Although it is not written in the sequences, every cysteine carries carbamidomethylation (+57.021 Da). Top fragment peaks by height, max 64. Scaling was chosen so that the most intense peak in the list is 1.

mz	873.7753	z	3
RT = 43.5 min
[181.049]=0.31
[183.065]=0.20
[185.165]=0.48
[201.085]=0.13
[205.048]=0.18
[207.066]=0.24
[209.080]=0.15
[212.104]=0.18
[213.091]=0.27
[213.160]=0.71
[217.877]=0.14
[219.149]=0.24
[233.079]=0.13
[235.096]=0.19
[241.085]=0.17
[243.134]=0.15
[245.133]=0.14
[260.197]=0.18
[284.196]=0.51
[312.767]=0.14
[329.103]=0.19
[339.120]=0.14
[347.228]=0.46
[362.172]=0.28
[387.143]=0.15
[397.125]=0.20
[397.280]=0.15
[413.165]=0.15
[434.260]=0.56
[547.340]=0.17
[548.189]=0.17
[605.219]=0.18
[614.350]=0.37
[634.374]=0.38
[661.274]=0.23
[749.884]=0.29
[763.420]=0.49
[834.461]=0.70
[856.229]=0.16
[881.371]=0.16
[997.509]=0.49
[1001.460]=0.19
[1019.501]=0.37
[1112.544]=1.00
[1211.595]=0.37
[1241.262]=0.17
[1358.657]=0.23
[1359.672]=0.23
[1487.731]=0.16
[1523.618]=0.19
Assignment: VLALSTDDGFIEFVDYAESISSIK
Reliability: 0.99
Also possible: none
PTMs: none | Formula: C119H183N25O41 | Monoisotopic mass: 2618.3003 Da | Precursor mass error: +1.4 ppm | Share of listed intensity explained: 59% | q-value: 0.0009 | Protein match: phosphatidylinositol 3-kinase (PF3D7_0515300, Q8I3V5) | Residues: 1917-1940 | Organism: Plasmodium falciparum | Measured neutral mass: 2618.304 Da
Peak identities:
185.165,a2
201.085,internal-AE
213.160,b2
243.134,internal-IE
260.197,y2
284.196,b3
347.228,y3
362.172,internal-FVD
397.280,b4
434.260,y4
547.340,y5
634.374,y6
763.420,y7
834.461,y8
997.509,y9
1019.501,b10
1112.544,y10
1211.595,y11
1358.657,y12
1359.672,y12 iso1
1487.731,y13

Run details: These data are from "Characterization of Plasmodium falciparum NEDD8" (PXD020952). The origin of the sample is Plasmodium falciparum D10. Sample details: strain: D10; material: asexual erythrocytic stage parasites (saponin-isolated); genotype: expressing HA-tagged PfNEDD8; treatment: anti-HA immunoprecipitation; medium: RPMI1640-albumax in human erythrocytes; time: asynchronous culture; extract: anti-HA immunoprecipitate, in-gel trypsin digest. Digestion was done with trypsin. Instrument: Q Exactive HF, HCD.